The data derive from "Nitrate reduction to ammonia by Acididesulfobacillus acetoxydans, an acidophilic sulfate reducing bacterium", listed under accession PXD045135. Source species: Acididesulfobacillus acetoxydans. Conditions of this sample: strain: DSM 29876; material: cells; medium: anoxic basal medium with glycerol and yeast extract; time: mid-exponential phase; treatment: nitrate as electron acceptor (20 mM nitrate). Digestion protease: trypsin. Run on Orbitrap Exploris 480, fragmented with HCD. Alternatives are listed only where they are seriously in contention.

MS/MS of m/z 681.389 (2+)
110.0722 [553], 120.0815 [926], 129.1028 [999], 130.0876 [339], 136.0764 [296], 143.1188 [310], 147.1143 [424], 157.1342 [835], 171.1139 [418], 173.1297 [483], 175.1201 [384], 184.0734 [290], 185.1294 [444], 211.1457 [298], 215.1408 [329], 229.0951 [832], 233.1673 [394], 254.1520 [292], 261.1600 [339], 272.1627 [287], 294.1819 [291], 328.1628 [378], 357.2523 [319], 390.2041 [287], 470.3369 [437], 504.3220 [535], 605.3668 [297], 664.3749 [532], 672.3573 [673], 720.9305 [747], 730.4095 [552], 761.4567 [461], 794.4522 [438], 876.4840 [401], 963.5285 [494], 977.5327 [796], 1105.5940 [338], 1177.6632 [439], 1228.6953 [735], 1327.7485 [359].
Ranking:
1. AISLTDGVTPIFK (almost certain)
PTMs: none | Molecular formula: C63H104N14O19 | Backbone bonds with an ion: 9 of 12 | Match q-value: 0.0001 | Protein: HTH ArsR-type DNA-binding domain protein (DEACI_2389, A0A8S0WYX7) | Residues: 25-37 | Organism: Acididesulfobacillus acetoxydans | Observed mass: 1360.763 Da | Order not shown by the fragments: A1-I2, G7-V8, P10-I11
Assignments: 120.0815 [F immonium], 129.1028 [y1-H2O], 130.0876 [y1-NH3], 147.1143 [y1], 157.1342 [a2], 185.1294 [b2], 254.1520 [b3-H2O], 272.1627 [b3], 294.1819 [y2], 504.3220 [y4], 605.3668 [y5], 761.4567 [y7], 876.4840 [y8], 977.5327 [y9], 1177.6632 [y11]